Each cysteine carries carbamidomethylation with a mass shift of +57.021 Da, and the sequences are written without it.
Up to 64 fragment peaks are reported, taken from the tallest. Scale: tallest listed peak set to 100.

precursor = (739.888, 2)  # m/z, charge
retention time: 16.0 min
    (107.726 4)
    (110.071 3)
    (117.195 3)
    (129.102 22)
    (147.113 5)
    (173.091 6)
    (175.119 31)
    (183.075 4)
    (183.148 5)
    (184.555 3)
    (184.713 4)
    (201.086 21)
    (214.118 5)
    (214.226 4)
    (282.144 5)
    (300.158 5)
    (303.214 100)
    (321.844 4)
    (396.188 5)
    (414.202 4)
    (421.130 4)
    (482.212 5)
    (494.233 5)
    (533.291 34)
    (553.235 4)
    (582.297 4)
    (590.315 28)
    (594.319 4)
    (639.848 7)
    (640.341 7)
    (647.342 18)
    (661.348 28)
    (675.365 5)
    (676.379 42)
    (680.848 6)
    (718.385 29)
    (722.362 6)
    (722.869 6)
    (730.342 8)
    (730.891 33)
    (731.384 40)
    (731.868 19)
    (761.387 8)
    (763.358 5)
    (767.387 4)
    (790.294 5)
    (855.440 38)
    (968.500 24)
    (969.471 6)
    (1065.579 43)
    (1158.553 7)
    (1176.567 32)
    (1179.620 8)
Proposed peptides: {"EAVNPIHAGTADKR": "99%"}
Modified residues: none; Elemental formula: C62H103N21O21; Theoretical neutral mass: 1477.7637 Da; Explained intensity: 68%; Bonds covered: 10 of 13; Measured neutral mass: 1477.761 Da
Identified fragments: {"y2": 303.21, "y10": 1065.58, "parent-17^2+": 731.38, "y8": 855.44, "y10^2+": 533.29, "parent-18^2+": 730.89, "b12": 1176.57, "y1": 175.12, "y7": 718.39, "y5": 590.32, "b2": 201.09, "y6": 647.34, "y11": 1179.62, "b7": 761.39, "y12^2+": 639.85, "b12-18": 1158.55, "a2": 173.09, "int(VN)": 214.12, "b3": 300.16, "y13^2+": 675.37, "b3-18": 282.14, "b4-18": 396.19, "b4": 414.20, "b2-18": 183.08, "immonium H": 110.07}

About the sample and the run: The proteins had been digested by trypsin.